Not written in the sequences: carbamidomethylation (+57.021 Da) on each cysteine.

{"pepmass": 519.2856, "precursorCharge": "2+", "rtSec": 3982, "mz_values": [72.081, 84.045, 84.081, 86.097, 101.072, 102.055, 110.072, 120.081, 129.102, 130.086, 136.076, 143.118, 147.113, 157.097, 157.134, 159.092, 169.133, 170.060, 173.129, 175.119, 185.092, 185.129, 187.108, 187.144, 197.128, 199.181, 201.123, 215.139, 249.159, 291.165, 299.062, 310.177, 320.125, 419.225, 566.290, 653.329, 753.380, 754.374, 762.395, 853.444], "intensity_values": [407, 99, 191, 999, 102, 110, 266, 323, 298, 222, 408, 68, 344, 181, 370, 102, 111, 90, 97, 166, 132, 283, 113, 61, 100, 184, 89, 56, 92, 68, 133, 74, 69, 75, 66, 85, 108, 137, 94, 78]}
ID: ALVTSFGASGK
Match confidence: confident, 99%
Alternatives: none close
Mods: none; Formula: C46H76N12O15; Calculated monoisotopic mass: 1036.5553 Da; Precursor error: +1.3 ppm; Explained intensity: 60%; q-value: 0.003; Source protein: Coatomer subunit epsilon (cope-1, O62246); Observed mass: 1036.557 Da; Cleavage: one end was not made by the enzyme; Residues the ladder does not order: A1-L2, G7-A8, S9-G10
Annotation: immonium V = 72.08 | immonium K-NH3 = 84.08 | immonium L/I = 86.10 | immonium F = 120.08 | y1-H2O = 129.10 | y1-NH3 = 130.09 | y1 = 147.11 | a2 = 157.13 | internal-VT-CO = 173.13 | b2 = 185.13 | y2-NH3 = 187.11 | internal-VT = 201.12 | y3 = 291.17 | y5 = 419.23 | y6 = 566.29 | y7 = 653.33 | y8 = 754.37 | y9 = 853.44

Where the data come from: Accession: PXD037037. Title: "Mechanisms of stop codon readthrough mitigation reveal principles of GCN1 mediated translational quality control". The study covers Caenorhabditis elegans and Homo sapiens. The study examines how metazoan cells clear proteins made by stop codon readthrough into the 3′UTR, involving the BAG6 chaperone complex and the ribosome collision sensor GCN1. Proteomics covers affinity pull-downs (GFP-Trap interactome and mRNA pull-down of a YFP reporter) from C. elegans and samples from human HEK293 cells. Protein digestion was performed with trypsin. How were the spectra acquired? On Q Exactive HF, using HCD.